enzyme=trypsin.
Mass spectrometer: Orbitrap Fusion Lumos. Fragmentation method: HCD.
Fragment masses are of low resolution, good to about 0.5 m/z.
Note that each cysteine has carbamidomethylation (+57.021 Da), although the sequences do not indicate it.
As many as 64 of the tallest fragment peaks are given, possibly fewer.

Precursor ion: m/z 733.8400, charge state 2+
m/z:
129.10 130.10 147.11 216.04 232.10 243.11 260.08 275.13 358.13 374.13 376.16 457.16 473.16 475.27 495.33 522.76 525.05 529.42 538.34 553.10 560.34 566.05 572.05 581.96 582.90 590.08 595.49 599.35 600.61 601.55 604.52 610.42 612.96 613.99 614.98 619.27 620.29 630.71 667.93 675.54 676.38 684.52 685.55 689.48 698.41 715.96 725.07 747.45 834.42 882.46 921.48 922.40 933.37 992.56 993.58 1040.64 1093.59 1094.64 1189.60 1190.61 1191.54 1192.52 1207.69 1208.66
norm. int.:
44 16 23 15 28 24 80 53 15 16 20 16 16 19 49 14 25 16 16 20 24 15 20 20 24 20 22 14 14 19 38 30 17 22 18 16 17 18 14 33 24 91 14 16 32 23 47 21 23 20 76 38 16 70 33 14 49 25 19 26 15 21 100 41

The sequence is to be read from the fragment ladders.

The precursor has m/z 733.8400 and charge 2+, which gives a neutral mass of 1465.665 Da.

y ions read from the C-terminal end; the starting point is water plus a proton (19.018):
y1 147.11: +128.09 = K/Q
y2 275.13: +128.02 = K/Q
y4 495.33: +220.20 = a gap that fits G + Y (order open)
y5 610.42: +115.09 = D
y6 747.45: +137.03 = H
y7 834.42: +86.97 = S
y8 921.48: +87.06 = S
y9 992.56: +71.08 = A
y10 1093.59: +101.03 = T
y11 1207.69: +114.10 = N
Delta (MH+ - last y): 258.98 = a gap that fits C(+57.02) + V, or K/Q + M (order open)

b series, read from the N-terminus, starting from a proton (1.007):
b2 260.08: +259.07 = a gap that fits C(+57.02) + V, or K/Q + M (order open)
b3 374.13: +114.05 = N
b4 475.27: +101.14 = T
b ion 1192.52: +717.25 = a stretch of undetermined residues
From the end of the b ladder to the whole peptide (MH+, less water): 256.14 = maybe K/Q + K/Q

Sequence with mass gaps: [259.07]NTASSHD[220.20](K/Q)(K/Q).

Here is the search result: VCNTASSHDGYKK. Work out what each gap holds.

259.07 Da is VC(+57.02), whose residues add up to 259.099.
220.20 Da is GY, whose residues add up to 220.085.
Its calculated mass is 1465.662 Da, and the precursor gives 1465.665.

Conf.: firm, 99%
Interpreted peaks:
m/z 129.10: y1-H2O
m/z 147.11: y1
m/z 232.10: a2
m/z 260.08: b2
m/z 275.13: y2
m/z 374.13: b3
m/z 457.16: b4-H2O
m/z 475.27: b4
m/z 495.33: y4
m/z 604.52: y11++
m/z 610.42: y5
m/z 684.52: y12++
m/z 725.07: p-H2O++
m/z 747.45: y6
m/z 834.42: y7
m/z 921.48: y8
m/z 922.40: y8 M+1
m/z 992.56: y9
m/z 993.58: y9 M+1
m/z 1093.59: y10
m/z 1094.64: y10 M+1
m/z 1189.60: y11-H2O
m/z 1190.61: y11-NH3
m/z 1191.54: y11-NH3 M+1
m/z 1192.52: b11
m/z 1207.69: y11
m/z 1208.66: y11 M+1